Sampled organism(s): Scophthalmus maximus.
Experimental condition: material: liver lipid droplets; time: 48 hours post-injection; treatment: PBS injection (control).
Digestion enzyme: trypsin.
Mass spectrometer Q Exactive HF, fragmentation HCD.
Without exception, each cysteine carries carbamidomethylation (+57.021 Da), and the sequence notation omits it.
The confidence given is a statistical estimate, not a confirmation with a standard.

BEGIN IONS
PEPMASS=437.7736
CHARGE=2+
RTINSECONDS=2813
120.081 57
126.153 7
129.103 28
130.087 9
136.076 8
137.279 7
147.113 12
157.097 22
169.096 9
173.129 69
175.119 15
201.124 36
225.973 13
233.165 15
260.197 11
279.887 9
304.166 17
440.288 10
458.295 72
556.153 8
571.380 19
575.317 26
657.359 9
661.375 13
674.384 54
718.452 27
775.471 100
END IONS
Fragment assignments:
147.11	y1 +K
260.20	y2 +I
458.30	y4 +PT
571.38	y5 +L
718.45	y6 +F
775.47	y7 +G
157.10	b2 +VG
304.17	b3 +F
130.09	y1-NH3
440.29	y4-H2O
129.10	a2
120.08	immonium F
First choice: VGFLPTIK
Probability correct: 0.99
Modified residues: none
Formula: C43H71N9O10
Order not shown by the fragments: P5-T6